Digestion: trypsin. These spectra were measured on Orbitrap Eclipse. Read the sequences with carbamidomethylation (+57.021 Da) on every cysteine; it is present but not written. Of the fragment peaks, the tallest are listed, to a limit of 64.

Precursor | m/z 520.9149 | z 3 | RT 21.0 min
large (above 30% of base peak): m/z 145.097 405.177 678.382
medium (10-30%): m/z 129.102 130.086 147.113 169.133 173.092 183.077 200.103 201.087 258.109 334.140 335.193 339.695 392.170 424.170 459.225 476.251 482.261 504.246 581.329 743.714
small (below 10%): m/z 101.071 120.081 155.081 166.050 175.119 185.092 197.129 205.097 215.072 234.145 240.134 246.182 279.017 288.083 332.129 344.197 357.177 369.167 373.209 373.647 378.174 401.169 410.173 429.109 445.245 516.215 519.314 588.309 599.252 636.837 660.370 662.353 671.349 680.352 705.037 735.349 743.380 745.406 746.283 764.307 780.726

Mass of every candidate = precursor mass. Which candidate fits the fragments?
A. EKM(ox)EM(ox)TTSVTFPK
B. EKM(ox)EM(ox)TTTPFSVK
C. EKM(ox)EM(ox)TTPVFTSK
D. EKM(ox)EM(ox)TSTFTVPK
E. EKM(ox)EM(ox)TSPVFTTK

C
The b and y ion matches total 4 for A, 5 for B, 8 for C, 2 for D and 2 for E.

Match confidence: 0.99
Peak assignments:
y1 147.11
y2 234.15
y3 335.19
y4 482.26
y5 581.33
y6 678.38
y6^2+ 339.70
b3 405.18
y1-18 129.10
y1-17 130.09
y6-18 660.37
b2-18 240.13
b4-18 516.22
b5-18^2+ 332.13
PVF internal 344.20
TPVF internal 445.25
immonium F 120.08